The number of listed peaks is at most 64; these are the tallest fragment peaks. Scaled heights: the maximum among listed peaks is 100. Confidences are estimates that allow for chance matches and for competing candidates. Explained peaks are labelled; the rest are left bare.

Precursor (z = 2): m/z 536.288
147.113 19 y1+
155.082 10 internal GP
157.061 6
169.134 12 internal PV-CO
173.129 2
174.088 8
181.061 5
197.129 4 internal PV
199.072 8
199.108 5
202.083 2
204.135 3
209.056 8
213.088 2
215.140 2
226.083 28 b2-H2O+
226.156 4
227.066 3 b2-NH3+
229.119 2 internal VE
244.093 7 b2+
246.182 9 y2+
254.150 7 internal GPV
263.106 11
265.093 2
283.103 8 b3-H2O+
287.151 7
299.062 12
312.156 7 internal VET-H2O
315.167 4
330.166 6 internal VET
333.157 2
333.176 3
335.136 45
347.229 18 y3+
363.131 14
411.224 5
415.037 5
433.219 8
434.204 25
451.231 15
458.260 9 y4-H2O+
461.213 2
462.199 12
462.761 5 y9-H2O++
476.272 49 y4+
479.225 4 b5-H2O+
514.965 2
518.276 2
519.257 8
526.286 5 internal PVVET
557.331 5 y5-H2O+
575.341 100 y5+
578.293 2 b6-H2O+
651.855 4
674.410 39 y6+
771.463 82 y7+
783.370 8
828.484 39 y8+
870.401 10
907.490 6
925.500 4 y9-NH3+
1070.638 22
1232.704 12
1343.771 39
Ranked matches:
  ENGPVVETVK (firm)
Modified residues: none
Chemical formula: C46H78N12O17
Theoretical neutral mass: 1070.5608 Da
Share of listed intensity explained: 59%
Observed mass: 1070.561 Da
Residues whose order the peaks leave open: E1-N2

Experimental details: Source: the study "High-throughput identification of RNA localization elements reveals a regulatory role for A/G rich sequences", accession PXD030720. Sample from Mus musculus. The sample: material: RNA pull-down eluate from differentiated neuronal cell lysate; extract: desthiobiotinylated RNA affinity purification. Proteins were subjected to digestion with trypsin. What were the spectra measured on? Q Exactive HF. Where isotope peaks gave a fragment's charge, it was converted to its singly charged m/z.